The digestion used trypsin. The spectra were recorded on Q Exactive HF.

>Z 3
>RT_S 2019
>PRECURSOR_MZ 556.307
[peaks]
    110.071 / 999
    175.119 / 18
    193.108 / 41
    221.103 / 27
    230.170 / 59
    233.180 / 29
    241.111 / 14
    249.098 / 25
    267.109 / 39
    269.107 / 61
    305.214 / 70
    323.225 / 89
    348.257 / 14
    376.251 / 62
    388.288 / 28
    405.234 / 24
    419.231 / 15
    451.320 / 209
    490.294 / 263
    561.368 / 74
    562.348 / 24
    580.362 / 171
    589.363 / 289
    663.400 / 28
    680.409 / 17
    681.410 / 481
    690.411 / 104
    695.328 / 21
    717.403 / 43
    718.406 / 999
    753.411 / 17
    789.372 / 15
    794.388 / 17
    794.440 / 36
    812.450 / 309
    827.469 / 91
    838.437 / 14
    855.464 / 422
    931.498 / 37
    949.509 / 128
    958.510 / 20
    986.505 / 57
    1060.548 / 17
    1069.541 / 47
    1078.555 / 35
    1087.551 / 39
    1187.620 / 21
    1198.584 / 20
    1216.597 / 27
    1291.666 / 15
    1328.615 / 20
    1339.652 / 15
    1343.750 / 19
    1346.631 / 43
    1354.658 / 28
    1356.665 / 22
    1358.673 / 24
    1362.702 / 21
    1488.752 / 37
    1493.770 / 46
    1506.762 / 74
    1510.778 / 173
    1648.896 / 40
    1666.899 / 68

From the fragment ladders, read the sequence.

From precursor m/z 556.307 and charge 3+, the neutral mass comes to 1665.899 Da.

y ions, from the C-terminus, starting at water plus a proton (19.018):
y1 451.320: +432.302 = K(+304.21)
y2 580.362: +129.042 = E
y3 681.410: +101.048 = T
y4 812.450: +131.040 = M
y5 949.509: +137.059 = H
y6 1078.555: +129.046 = E
y8 1291.666: +213.111 = a gap (could be G + R, or N + V, in either order)
Beyond the last y ion, up to the whole peptide (MH+): 375.24 = A with the terminal +304.21

b ladder (N-terminus first), start = proton (1.007):
b1 376.251: +375.244 = A with the terminal +304.21
b2 490.294: +114.043 = N
b3 589.363: +99.069 = V
b4 718.406: +129.043 = E
b5 855.464: +137.058 = H
b6 986.505: +131.041 = M
b7 1087.551: +101.046 = T
b8 1216.597: +129.046 = E
Step from the final b ion to the whole peptide (MH+ - H2O): 432.30 = K(+304.21)

The spectrum is assigned to [+304.2071]-ANVEHMTEK[+304.2071], calculated mass 1665.901 Da.

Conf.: 0.99
Marked peaks:
* 110.071 = imm. H
* 241.111 = internal HM-CO
* 249.098 = internal EH-H2O
* 267.109 = internal EH
* 269.107 = internal HM
* 305.214 = cleaved tag
* 348.257 = a1
* 376.251 = b1
* 419.231 = b5-H2O²⁺
* 451.320 = y1
* 490.294 = b2
* 561.368 = a3
* 562.348 = y2-H2O
* 580.362 = y2
* 589.363 = b3
* 663.400 = y3-H2O
* 681.410 = y3
* 690.411 = a4
* 718.406 = b4
* 794.440 = y4-H2O
* 812.450 = y4
* 827.469 = a5
* 838.437 = b5-NH3
* 855.464 = b5
* 931.498 = y5-H2O
* 949.509 = y5
* 958.510 = a6
* 986.505 = b6
* 1060.548 = y6-H2O
* 1069.541 = b7-H2O
* 1078.555 = y6
* 1087.551 = b7
* 1198.584 = b8-H2O
* 1216.597 = b8
* 1291.666 = y8
* 1666.899 = parent